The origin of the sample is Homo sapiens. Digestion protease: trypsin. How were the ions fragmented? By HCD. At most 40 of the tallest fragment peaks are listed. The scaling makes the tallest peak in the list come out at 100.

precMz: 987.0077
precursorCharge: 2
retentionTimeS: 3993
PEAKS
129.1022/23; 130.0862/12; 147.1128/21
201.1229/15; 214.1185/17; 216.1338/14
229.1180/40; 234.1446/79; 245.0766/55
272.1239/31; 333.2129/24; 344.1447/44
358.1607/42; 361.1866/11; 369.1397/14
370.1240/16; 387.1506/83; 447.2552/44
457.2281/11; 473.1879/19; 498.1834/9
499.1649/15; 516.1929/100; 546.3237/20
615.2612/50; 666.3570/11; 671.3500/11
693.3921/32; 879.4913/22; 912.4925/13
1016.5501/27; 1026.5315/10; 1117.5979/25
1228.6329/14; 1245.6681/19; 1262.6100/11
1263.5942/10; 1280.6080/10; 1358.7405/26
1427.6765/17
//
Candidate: [+43.0058]-DLDEVLQTHSVFVNVSK
Probability: 0.99
Modifications: carbamylation on the N-terminus
Elemental formula: C86H137N23O30
Calculated monoisotopic mass: 1971.9902 Da
Bond coverage: 14 of 16
Species: Homo sapiens
Neutral mass: 1972.001 Da
Peak annotations:
129.1022 y1-H2O
130.0862 y1-NH3
147.1128 y1
201.1229 internal-LD-CO
214.1185 internal-VN
216.1338 y2-H2O
229.1180 internal-LD
234.1446 y2
245.0766 internal-DE
272.1239 b2
333.2129 y3
344.1447 internal-DEV
358.1607 internal-LDE
361.1866 internal-FVN
369.1397 b3-H2O
387.1506 b3
447.2552 y4
457.2281 internal-LDEV
498.1834 b4-H2O
516.1929 b4
546.3237 y5
615.2612 b5
693.3921 y6
879.4913 y8
1016.5501 y9
1117.5979 y10
1228.6329 y11-NH3
1245.6681 y11
1262.6100 b11-H2O
1263.5942 b11-NH3
1280.6080 b11
1358.7405 y12
1427.6765 b12